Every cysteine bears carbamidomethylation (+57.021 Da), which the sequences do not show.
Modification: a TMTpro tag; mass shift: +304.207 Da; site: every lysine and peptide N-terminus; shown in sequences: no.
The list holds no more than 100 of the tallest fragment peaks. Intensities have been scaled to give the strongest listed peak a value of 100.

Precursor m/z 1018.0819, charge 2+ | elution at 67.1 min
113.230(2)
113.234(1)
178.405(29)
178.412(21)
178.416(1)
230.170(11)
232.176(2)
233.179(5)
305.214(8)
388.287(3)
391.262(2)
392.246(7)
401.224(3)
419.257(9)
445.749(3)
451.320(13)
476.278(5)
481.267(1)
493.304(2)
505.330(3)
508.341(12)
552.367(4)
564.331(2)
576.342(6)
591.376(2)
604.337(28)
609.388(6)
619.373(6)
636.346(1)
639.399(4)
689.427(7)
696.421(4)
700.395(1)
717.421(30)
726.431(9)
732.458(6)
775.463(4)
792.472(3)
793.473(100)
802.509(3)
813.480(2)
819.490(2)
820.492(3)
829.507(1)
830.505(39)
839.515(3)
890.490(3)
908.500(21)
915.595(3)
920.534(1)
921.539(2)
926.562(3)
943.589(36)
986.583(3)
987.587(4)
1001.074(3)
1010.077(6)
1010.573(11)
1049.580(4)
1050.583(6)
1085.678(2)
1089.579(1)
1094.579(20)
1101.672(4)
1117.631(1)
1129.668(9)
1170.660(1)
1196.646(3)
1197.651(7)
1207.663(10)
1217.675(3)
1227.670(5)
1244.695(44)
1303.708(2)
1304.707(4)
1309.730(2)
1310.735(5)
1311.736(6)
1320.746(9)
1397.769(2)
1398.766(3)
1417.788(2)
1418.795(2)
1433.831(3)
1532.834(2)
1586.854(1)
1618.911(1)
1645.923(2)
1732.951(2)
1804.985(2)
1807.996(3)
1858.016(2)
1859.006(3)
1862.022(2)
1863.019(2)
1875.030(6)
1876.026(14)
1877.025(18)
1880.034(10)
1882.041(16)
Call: SLNLSTEFISSTK [strong]
Theoretical neutral mass: 2034.1494 Da
Bond coverage: 12 of 12
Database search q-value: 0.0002
Precursor neutral mass: 2034.149 Da
Stretches of unproven order: none
Annotated peaks: [(305.214, "cleaved tag"), (392.246, "b1"), (451.320, "y1"), (505.330, "b2"), (552.367, "y2"), (591.376, "a3"), (619.373, "b3"), (639.399, "y3"), (726.431, "y4"), (732.458, "b4"), (819.490, "b5"), (839.515, "y5"), (920.534, "b6"), (986.583, "y6"), (987.587, "y6 iso1"), (1049.580, "b7"), (1196.646, "b8"), (1303.708, "y9"), (1309.730, "b9")]

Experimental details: The sample is from Homo sapiens. Recorded for this sample: strain: HCT116; material: cell lysate; extract: soluble fraction after 48-58 °C heat gradient; multiplexed treatments: water control, O-acetyl-ADP-ribose, ADP-ribose, nicotinamide, NAD, AMP (1 mM each). enzyme=trypsin. Measured on Orbitrap Fusion Lumos (HCD).